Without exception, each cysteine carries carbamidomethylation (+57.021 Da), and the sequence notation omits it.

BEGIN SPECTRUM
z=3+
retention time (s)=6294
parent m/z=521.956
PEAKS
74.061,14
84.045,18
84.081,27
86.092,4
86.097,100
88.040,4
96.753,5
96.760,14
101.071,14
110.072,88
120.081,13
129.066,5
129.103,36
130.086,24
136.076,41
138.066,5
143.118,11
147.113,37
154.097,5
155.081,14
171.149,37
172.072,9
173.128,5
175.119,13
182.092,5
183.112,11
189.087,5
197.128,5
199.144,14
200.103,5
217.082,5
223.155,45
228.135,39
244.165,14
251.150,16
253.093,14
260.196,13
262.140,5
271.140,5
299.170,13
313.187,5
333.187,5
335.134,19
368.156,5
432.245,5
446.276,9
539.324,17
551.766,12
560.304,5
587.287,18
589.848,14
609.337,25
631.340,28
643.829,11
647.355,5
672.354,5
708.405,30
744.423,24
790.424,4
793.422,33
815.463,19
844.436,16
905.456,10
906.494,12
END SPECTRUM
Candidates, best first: {"QAADTPARPPDAIIK": 0.90}
Molecular formula: C68H114N20O22
Bond coverage: 6 of 14
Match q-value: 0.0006
Protein: Peroxisomal multifunctional enzyme type 2 (TRIADDRAFT_19721, B3RJ25)
Protein positions: 474-488
Observed mass: 1562.846 Da
Peak assignments: 74.061 y1²⁺, 84.045 immonium Q-NH3, 84.081 immonium K-NH3, 86.097 immonium L/I, 88.040 immonium D, 101.071 a1, 129.103 y1-H2O, 130.086 y1-NH3, 147.113 y1, 182.092 b2-H2O, 200.103 b2, 260.196 y2, 271.140 b3, 368.156 b4-H2O, 446.276 y8-H2O²⁺, 539.324 y10²⁺, 551.766 b11-H2O²⁺, 587.287 b12-H2O²⁺, 589.848 y11²⁺, 643.829 b13-H2O²⁺, 647.355 y12²⁺
Apparently also in the isolation window: GAVALAQAVDK, 2+, precursor 521.80. Ions: 129.066 b2, 228.135 b3, 262.140 y2, 299.170 b4, 432.245 y4, 560.304 y5, 631.340 y6, 744.423 y7, 815.463 y8

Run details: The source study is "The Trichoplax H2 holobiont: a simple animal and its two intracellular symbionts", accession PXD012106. Origin (species): Trichoplax sp. H2. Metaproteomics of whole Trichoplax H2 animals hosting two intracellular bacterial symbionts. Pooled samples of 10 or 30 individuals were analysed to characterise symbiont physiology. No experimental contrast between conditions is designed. Conditions of this sample: material: whole animals. Enzymatic digestion was performed using trypsin. Instrument used: Q Exactive. Fragmentation used: HCD.